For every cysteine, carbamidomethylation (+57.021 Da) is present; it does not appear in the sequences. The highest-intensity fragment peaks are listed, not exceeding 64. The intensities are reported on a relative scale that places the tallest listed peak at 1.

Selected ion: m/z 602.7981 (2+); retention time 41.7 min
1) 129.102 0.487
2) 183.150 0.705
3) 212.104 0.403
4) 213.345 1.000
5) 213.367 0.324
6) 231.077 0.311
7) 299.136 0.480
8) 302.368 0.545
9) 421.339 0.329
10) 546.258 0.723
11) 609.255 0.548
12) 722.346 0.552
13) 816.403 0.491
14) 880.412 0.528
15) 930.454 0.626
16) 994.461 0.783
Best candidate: IPNSAIADM[Oxidation]EK, 99%
PTMs: oxidation on M9
Formula: C50H85N13O19S
Theoretical neutral mass: 1203.5805 Da
Precursor error: +0.9 ppm
Explained intensity: 66%
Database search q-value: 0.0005
From protein: Mitochondrial 2-methylisocitrate lyase ICL2 (ICL2, Q12031)
Observed mass: 1203.582 Da
Assigned peaks:
1) 129.102 0.487 "y1-H2O"
2) 183.150 0.705 "a2"
3) 212.104 0.403 "int. PN"
4) 213.345 1.000 "?"
5) 213.367 0.324 "?"
6) 231.077 0.311 "?"
7) 299.136 0.480 "int. PNS"
8) 302.368 0.545 "?"
9) 421.339 0.329 "?"
10) 546.258 0.723 "y10++"
11) 609.255 0.548 "y5"
12) 722.346 0.552 "y6"
13) 816.403 0.491 "?"
14) 880.412 0.528 "y8"
15) 930.454 0.626 "y9-CH4SO"
16) 994.461 0.783 "y9"

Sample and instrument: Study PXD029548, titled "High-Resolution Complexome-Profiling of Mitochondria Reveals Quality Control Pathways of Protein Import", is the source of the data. Sample source (organism): Saccharomyces cerevisiae. Protein digestion was performed with trypsin. Analysis was carried out on Orbitrap Exploris 480.